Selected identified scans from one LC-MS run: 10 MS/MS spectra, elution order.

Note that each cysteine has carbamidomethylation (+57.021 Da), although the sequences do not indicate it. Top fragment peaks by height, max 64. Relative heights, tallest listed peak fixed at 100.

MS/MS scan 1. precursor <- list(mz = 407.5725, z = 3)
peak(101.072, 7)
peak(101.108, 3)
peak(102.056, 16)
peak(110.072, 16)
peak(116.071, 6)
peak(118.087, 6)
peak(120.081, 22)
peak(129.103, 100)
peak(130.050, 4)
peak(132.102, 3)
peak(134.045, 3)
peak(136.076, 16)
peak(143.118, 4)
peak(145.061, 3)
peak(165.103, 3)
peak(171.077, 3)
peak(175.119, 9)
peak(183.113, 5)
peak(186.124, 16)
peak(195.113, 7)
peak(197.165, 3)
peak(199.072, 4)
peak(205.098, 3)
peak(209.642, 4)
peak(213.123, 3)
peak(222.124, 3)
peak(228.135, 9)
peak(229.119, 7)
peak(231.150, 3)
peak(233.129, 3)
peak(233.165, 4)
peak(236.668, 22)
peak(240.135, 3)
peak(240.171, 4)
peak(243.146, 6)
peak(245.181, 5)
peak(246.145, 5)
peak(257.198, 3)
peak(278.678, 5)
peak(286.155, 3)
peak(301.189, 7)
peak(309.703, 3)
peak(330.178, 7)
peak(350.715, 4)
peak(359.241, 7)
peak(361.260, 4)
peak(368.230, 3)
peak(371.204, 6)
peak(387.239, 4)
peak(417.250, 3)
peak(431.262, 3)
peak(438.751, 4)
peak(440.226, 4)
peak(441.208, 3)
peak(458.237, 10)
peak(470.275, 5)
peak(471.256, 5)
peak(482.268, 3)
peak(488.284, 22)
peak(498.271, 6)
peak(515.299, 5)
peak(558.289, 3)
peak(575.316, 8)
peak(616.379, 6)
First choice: KKFLESGGKQV
Confidence: confident, 99%
Modifications: none; Calculated mass: 1219.6925 Da; Residues whose order the peaks leave open: F3-E5, G8-K9
Labelled peaks:
118.087 → y1
246.145 → y2
431.262 → y4
488.284 → y5
575.316 → y6
257.198 → b2
129.103 → b2^2
228.135 → y2-H2O
229.119 → y2-NH3
471.256 → y5-NH3
558.289 → y6-NH3
240.171 → b2-NH3
387.239 → b3-NH3
101.108 → a1
145.061 → SG internal
186.124 → GK internal
243.146 → GGK internal
330.178 → SGGK internal
371.204 → GGKQ internal
101.072 → immonium Q
102.056 → immonium E
120.081 → immonium F

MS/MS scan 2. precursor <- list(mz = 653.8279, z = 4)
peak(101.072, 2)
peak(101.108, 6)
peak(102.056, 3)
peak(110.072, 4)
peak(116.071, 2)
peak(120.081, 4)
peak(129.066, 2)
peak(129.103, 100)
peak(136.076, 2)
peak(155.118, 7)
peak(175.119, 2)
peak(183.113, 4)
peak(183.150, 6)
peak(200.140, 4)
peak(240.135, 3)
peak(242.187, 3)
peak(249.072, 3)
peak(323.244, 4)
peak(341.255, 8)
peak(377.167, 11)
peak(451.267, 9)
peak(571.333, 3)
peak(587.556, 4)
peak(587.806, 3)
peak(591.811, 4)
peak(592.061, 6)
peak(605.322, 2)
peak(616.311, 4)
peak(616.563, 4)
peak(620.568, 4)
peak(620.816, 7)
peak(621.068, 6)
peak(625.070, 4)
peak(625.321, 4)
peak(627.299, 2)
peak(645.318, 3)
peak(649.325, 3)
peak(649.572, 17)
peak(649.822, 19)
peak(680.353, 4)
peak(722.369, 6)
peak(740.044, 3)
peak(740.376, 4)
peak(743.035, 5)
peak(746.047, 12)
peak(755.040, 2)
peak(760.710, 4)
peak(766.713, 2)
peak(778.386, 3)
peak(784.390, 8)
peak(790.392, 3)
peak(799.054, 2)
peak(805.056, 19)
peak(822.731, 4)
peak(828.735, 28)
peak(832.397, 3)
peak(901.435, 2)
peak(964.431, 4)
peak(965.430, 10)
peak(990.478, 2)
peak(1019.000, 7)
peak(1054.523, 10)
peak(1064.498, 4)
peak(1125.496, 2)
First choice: KAGEFSQARYDQLRQQSGGKKDD
Confidence: fairly confident, 90%
Modifications: none; Calculated mass: 2611.2739 Da; Residues whose order the peaks leave open: G3-E4, F5-D11, Q12-G19
Labelled peaks:
249.072 → y2
377.167 → y3
680.353 → y12^2
743.035 → y19^3
805.056 → y21^3
828.735 → y22^3
200.140 → b2
627.299 → b11^2
1054.523 → b19^2
746.047 → b20^3
183.113 → b2-NH3
240.135 → b3-NH3
101.108 → a1
649.325 → precursor-H2O^4
649.572 → precursor-NH3^4
101.072 → immonium Q
102.056 → immonium E
120.081 → immonium F
136.076 → immonium Y
649.822 → precursor-NH3^4 M+1

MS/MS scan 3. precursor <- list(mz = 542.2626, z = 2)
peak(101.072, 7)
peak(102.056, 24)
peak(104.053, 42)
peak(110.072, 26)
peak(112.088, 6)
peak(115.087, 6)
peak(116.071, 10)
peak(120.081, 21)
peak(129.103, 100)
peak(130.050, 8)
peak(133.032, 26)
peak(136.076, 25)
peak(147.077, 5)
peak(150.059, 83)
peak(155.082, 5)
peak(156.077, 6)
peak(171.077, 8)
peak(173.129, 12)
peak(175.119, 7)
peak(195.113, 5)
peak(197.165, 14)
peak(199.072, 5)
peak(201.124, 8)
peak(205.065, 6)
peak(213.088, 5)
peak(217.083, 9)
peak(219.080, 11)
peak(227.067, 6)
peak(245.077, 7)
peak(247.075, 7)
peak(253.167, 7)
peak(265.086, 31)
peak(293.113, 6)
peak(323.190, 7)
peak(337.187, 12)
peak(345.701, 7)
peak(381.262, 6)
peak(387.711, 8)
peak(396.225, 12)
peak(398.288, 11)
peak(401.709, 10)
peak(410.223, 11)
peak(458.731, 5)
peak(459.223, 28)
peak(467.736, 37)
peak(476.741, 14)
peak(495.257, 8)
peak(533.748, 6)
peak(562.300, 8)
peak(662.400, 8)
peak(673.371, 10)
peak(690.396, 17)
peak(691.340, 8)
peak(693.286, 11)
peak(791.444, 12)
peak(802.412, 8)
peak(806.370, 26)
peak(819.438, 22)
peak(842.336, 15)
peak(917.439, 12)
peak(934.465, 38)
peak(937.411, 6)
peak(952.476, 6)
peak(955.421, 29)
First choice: KLRYEEDM
Confidence: confident, 99%
Modifications: none; Calculated mass: 1082.5066 Da; Residues whose order the peaks leave open: Y4-E5
Labelled peaks:
150.059 → y1
265.086 → y2
842.336 → y6
955.421 → y7
398.288 → b3
690.396 → b5
345.701 → b5^2
819.438 → b6
410.223 → b6^2
934.465 → b7
467.736 → b7^2
247.075 → y2-H2O
937.411 → y7-H2O
381.262 → b3-NH3
673.371 → b5-NH3
337.187 → b5-NH3^2
802.412 → b6-NH3
401.709 → b6-NH3^2
917.439 → b7-NH3
458.731 → b7-H2O^2
459.223 → b7-NH3^2
662.400 → a5
791.444 → a6
533.748 → precursor-NH3^2
217.083 → ED-CO internal
227.067 → ED-H2O internal
245.077 → ED internal
293.113 → YE internal
562.300 → LRYE internal
102.056 → immonium E
104.053 → immonium M
112.088 → immonium R-NH3
136.076 → immonium Y

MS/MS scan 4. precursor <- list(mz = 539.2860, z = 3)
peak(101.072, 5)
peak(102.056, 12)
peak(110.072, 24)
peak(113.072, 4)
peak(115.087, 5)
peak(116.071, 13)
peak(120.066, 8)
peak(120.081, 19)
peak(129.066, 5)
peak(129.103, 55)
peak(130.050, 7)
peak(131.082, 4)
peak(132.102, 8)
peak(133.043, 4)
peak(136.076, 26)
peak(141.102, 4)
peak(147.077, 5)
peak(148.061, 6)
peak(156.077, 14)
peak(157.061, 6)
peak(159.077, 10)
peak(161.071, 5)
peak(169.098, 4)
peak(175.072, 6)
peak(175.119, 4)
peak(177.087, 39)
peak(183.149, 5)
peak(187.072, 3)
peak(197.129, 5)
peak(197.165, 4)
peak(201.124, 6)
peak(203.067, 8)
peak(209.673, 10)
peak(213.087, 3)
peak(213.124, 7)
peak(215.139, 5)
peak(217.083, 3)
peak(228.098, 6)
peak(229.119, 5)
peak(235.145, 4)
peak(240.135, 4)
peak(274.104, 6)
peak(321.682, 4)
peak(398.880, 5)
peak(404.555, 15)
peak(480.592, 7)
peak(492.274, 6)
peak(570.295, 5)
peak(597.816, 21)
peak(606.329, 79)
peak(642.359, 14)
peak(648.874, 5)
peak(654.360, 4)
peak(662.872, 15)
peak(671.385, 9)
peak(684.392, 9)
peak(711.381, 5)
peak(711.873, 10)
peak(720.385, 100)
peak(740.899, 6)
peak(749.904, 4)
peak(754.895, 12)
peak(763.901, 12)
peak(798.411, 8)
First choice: KRELDNARLDLDSA
Confidence: fairly confident, 90%
Modifications: none; Calculated mass: 1614.8325 Da; Residues whose order the peaks leave open: K1-D5, N6-R8, L9-D10
Labelled peaks:
177.087 → y2
642.359 → b5
321.682 → b5^2
492.274 → b8^2
606.329 → b10^2
662.872 → b11^2
720.385 → b12^2
763.901 → b13^2
159.077 → y2-H2O
274.104 → y3-H2O
597.816 → b10-NH3^2
654.360 → b11-NH3^2
711.381 → b12-H2O^2
711.873 → b12-NH3^2
754.895 → b13-H2O^2
175.072 → DS-CO internal
201.124 → LD-CO internal
203.067 → DS internal
229.119 → LD internal
102.056 → immonium E

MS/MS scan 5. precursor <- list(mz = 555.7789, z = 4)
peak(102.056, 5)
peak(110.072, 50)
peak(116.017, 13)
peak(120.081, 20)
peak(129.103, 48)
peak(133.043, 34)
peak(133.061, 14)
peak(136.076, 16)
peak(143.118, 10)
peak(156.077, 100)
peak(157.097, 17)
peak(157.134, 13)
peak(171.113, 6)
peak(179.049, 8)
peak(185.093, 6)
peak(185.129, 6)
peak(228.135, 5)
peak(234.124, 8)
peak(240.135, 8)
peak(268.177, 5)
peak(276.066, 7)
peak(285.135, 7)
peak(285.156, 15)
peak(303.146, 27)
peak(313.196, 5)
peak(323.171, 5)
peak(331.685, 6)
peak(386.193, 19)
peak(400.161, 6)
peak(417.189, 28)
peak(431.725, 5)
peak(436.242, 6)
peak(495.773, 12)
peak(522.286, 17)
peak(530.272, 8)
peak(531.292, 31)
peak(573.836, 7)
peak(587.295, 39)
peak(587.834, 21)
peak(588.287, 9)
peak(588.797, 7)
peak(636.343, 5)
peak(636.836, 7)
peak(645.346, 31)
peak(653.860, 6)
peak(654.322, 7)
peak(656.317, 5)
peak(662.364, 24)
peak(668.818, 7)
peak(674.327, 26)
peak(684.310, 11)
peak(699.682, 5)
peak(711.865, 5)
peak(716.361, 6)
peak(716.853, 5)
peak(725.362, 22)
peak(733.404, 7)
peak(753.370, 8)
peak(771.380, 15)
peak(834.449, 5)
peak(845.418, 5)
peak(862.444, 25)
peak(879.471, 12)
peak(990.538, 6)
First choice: KRVYDAEKAIDCPSGINFH
Confidence: confident, 99%
Modifications: only the fixed ones; Calculated mass: 2219.0793 Da; Residues whose order the peaks leave open: K1-D5
Labelled peaks:
156.077 → y1
303.146 → y2
417.189 → y3
530.272 → y4
587.295 → y5
674.327 → y6
771.380 → y7
386.193 → y7^2
662.364 → b5
331.685 → b5^2
733.404 → b6
862.444 → b7
431.725 → b7^2
990.538 → b8
495.773 → b8^2
531.292 → b9^2
587.834 → b10^2
645.346 → b11^2
725.362 → b12^2
285.135 → y2-H2O
400.161 → y3-NH3
656.317 → y6-H2O
753.370 → y7-H2O
268.177 → b2-NH3
323.171 → b5-NH3^2
845.418 → b7-NH3
522.286 → b9-H2O^2
636.343 → b11-H2O^2
636.836 → b11-NH3^2
716.853 → b12-NH3^2
834.449 → a7
143.118 → GI-CO internal
157.097 → PS-CO internal
157.134 → AI-CO internal
171.113 → GI internal
185.093 → PS internal
185.129 → AI internal
228.135 → IN internal
276.066 → DC internal
285.156 → GIN internal
102.056 → immonium E
110.072 → immonium H
120.081 → immonium F
133.043 → immonium C(cam)
136.076 → immonium Y

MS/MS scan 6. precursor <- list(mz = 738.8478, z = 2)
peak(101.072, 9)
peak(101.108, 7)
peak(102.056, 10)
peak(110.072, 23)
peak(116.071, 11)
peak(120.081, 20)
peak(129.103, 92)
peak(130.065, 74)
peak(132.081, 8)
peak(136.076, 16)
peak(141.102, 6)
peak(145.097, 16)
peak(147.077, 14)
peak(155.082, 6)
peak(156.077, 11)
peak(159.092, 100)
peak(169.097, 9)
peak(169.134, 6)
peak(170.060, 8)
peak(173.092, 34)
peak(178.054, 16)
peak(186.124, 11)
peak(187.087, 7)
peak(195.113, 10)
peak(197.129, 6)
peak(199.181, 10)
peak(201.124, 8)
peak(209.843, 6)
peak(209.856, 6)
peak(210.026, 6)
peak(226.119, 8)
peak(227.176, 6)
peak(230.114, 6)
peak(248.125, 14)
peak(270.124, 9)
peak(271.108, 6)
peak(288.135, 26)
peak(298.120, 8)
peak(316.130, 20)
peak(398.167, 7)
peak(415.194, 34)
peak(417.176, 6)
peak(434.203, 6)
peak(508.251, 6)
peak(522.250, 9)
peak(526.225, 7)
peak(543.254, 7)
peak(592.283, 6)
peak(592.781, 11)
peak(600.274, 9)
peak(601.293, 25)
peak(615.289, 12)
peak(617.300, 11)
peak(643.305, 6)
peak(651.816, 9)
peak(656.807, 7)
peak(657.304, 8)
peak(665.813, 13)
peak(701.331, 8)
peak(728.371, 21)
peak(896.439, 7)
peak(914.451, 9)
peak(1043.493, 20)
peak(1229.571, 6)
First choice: KGNDQGKWEWTAG
Confidence: confident, 99%
Modifications: none; Calculated mass: 1475.6793 Da; Residues whose order the peaks leave open: K1-G2, N3-D4
Labelled peaks:
147.077 → y2
248.125 → y3
434.203 → y4
186.124 → b2
415.194 → b4
543.254 → b5
600.274 → b6
728.371 → b7
914.451 → b8
1043.493 → b9
522.250 → b9^2
1229.571 → b10
615.289 → b10^2
665.813 → b11^2
701.331 → b12^2
230.114 → y3-H2O
169.097 → b2-NH3
398.167 → b4-NH3
526.225 → b5-NH3
896.439 → b8-H2O
656.807 → b11-H2O^2
657.304 → b11-NH3^2
101.108 → a1
417.176 → EWT internal
101.072 → immonium Q
102.056 → immonium E
159.092 → immonium W

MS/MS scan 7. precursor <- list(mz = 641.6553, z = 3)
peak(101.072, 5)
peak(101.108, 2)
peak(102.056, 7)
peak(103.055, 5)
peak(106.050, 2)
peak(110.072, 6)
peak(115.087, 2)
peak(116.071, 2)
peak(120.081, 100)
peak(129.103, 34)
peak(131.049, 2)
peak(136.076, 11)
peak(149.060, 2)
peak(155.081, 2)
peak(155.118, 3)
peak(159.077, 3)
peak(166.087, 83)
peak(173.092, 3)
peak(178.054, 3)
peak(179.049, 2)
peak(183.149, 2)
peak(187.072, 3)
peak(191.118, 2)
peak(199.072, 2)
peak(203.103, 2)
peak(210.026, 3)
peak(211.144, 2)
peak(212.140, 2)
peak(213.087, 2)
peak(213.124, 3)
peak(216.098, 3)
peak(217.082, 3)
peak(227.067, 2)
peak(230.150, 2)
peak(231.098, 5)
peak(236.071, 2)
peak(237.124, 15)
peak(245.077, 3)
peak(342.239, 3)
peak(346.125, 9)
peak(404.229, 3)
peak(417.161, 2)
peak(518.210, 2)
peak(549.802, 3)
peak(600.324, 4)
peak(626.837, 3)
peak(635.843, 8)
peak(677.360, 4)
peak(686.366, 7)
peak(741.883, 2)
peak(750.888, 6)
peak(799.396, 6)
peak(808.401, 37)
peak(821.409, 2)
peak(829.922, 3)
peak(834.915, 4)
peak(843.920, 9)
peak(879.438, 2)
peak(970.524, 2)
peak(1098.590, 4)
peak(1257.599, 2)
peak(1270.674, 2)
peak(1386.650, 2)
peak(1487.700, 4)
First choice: KTELENRVQTATEDAAF
Confidence: confident, 99%
Modifications: none; Calculated mass: 1921.9381 Da; Residues whose order the peaks leave open: K1-T2, E3-Q9
Labelled peaks:
166.087 → y1
237.124 → y2
230.150 → b2
1098.590 → b9
549.802 → b9^2
600.324 → b10^2
1270.674 → b11
635.843 → b11^2
686.366 → b12^2
750.888 → b13^2
808.401 → b14^2
843.920 → b15^2
879.438 → b16^2
212.140 → b2-H2O
213.124 → b2-NH3
626.837 → b11-H2O^2
677.360 → b12-H2O^2
741.883 → b13-H2O^2
799.396 → b14-H2O^2
834.915 → b15-H2O^2
101.108 → a1
155.081 → TA-H2O internal
159.077 → DA-CO internal
173.092 → TA internal
187.072 → DA internal
203.103 → TE-CO internal
213.087 → TE-H2O internal
217.082 → ED-CO internal
227.067 → ED-H2O internal
231.098 → TE internal
245.077 → ED internal
346.125 → TED internal
417.161 → ATED internal
101.072 → immonium Q
102.056 → immonium E
120.081 → immonium F

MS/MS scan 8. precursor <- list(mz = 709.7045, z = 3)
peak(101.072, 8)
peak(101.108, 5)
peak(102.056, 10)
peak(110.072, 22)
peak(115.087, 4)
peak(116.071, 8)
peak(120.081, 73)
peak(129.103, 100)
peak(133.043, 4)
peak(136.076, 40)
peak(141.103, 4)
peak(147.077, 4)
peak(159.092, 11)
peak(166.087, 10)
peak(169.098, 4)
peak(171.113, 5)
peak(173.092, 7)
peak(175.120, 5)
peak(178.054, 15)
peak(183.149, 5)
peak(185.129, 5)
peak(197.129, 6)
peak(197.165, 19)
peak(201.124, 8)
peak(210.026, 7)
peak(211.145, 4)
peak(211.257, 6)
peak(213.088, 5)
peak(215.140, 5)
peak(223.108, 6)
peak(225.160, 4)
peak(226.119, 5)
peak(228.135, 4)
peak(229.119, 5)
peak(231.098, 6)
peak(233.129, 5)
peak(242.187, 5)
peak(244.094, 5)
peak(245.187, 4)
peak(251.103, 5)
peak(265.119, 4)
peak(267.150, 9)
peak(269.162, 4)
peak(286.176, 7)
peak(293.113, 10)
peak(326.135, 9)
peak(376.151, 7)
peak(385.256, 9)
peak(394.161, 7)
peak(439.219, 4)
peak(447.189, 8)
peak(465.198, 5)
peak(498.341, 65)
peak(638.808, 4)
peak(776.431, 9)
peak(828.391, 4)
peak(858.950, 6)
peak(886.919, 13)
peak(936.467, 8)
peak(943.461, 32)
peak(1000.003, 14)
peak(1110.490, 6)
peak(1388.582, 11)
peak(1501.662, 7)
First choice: KIINMRYESTDYDPLRL
Confidence: fairly confident, 90%
Modifications: none; Calculated mass: 2126.0830 Da; Residues whose order the peaks leave open: N4-D11, Y12-D13, P14-L17
Labelled peaks:
498.341 → y4
776.431 → y6
886.919 → y14^2
943.461 → y15^2
1000.003 → y16^2
242.187 → b2
225.160 → b2-NH3
101.108 → a1
376.151 → YDP internal
102.056 → immonium E
136.076 → immonium Y

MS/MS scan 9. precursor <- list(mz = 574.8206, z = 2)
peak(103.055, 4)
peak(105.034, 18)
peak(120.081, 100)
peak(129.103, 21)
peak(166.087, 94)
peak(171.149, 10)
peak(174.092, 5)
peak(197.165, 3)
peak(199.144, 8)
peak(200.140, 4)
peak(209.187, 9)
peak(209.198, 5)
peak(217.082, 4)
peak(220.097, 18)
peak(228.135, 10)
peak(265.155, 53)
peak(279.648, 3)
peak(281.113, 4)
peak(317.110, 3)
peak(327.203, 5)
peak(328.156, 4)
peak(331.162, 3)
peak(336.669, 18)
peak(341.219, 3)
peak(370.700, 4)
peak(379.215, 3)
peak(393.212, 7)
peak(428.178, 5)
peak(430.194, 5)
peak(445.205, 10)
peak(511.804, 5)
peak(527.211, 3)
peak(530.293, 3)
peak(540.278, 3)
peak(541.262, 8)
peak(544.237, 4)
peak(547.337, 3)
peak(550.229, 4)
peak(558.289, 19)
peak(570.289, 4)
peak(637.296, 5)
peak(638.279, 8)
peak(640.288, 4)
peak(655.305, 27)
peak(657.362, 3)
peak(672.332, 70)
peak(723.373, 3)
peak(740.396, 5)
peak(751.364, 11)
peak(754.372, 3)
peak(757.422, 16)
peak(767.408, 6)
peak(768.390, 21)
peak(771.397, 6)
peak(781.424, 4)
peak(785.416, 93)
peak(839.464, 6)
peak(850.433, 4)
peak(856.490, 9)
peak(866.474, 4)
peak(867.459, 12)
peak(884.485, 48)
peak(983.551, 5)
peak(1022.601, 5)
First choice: KSDNLNIVVF
Confidence: confident, 99%
Modifications: none; Calculated mass: 1147.6237 Da; Residues whose order the peaks leave open: K1-D3
Labelled peaks:
166.087 → y1
265.155 → y2
331.162 → b3
445.205 → b4
558.289 → b5
279.648 → b5^2
672.332 → b6
336.669 → b6^2
785.416 → b7
393.212 → b7^2
884.485 → b8
983.551 → b9
428.178 → b4-NH3
540.278 → b5-H2O
541.262 → b5-NH3
655.305 → b6-NH3
328.156 → b6-NH3^2
767.408 → b7-H2O
768.390 → b7-NH3
866.474 → b8-H2O
867.459 → b8-NH3
530.293 → a5
757.422 → a7
856.490 → a8
171.149 → VV-CO internal
199.144 → VV internal
200.140 → NL-CO internal
228.135 → NL internal
317.110 → SDN internal
327.203 → NIV internal
341.219 → LNI internal
430.194 → SDNL internal
120.081 → immonium F

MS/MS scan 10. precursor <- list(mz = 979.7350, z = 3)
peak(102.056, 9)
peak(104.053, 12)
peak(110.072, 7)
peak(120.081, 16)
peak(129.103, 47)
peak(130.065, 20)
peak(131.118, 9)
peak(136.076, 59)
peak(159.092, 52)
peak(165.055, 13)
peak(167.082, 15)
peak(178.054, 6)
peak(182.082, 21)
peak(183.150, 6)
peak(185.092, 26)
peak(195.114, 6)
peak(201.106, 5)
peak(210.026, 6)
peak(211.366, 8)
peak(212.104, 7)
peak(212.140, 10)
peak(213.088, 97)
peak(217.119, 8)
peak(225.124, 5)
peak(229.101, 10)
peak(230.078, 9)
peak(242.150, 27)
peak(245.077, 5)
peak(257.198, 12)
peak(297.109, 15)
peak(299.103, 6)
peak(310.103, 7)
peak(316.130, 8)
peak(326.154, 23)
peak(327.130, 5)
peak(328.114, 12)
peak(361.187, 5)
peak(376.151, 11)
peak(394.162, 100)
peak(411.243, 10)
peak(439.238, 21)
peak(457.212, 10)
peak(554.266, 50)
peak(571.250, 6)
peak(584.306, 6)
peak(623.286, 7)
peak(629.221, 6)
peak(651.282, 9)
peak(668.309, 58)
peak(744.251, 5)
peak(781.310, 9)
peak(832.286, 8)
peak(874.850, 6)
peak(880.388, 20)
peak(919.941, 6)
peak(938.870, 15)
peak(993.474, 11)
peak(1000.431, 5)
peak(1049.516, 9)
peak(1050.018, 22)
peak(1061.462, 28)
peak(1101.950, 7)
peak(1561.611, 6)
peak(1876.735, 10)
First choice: KKPDDWDDEMDGEWEPPMIDNPDY
Confidence: fairly confident, 90%
Modifications: none; Calculated mass: 2936.1793 Da; Residues whose order the peaks leave open: P3-D5, W6-D8, E9-E13, W14-E15, P16-N21
Labelled peaks:
182.082 → y1
297.109 → y2
394.162 → y3
1061.462 → y9
257.198 → b2
129.103 → b2^2
584.306 → b5
1000.431 → b8
1561.611 → b13
781.310 → b13^2
1876.735 → b15
938.870 → b15^2
376.151 → y3-H2O
326.154 → PPM internal
327.130 → DNP internal
328.114 → PDD internal
439.238 → PPMI internal
457.212 → PMID internal
554.266 → PPMID internal
629.221 → PDDWD internal
668.309 → PPMIDN internal
744.251 → PDDWDD internal
102.056 → immonium E
104.053 → immonium M
136.076 → immonium Y
159.092 → immonium W

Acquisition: The sample comes from Macrostomum lignano. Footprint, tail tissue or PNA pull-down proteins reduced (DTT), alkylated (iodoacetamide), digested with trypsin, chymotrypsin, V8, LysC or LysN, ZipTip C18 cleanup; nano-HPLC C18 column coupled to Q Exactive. Recorded for this sample: strain: DV1; material: tail tissue; extract: deglycosylated. Protein digestion was performed with Lys-N. Instrument: Q Exactive, HCD.